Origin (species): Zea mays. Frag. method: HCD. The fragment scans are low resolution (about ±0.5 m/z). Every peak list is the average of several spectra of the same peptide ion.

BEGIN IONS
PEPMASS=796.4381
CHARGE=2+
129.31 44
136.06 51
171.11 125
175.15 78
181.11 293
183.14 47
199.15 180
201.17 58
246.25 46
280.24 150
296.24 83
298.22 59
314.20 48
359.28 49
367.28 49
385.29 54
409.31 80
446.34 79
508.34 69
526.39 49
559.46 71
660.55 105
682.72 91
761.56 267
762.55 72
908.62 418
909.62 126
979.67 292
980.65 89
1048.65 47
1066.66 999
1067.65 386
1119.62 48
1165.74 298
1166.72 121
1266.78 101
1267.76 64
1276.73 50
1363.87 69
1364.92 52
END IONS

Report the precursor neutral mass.
The value is 1590.862 Da, the product of (m/z − 1.00728) and 2.

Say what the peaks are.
{"175.15": "y(1)", "201.17": "a(2)", "246.25": "y(2)", "298.22": "a(3)", "359.28": "y(3)", "409.31": "b(4)-H2O", "446.34": "y(4)", "508.34": "b(5)-H2O", "526.39": "b(5)", "559.46": "y(5)", "660.55": "y(6)", "682.72": "y(13)++", "761.56": "y(7)", "762.55": "y(7) iso1", "908.62": "y(8)", "909.62": "y(8) iso1", "979.67": "y(9)", "980.65": "y(9) iso1", "1048.65": "y(10)-H2O", "1066.66": "y(10)", "1067.65": "y(10) iso1", "1165.74": "y(11)", "1166.72": "y(11) iso1", "1266.78": "y(12)", "1267.76": "y(12) iso1", "1363.87": "y(13)", "1364.92": "y(13) iso1"}

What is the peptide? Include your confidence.
1. LDPTVSAFTTLSIAR, probability 0.99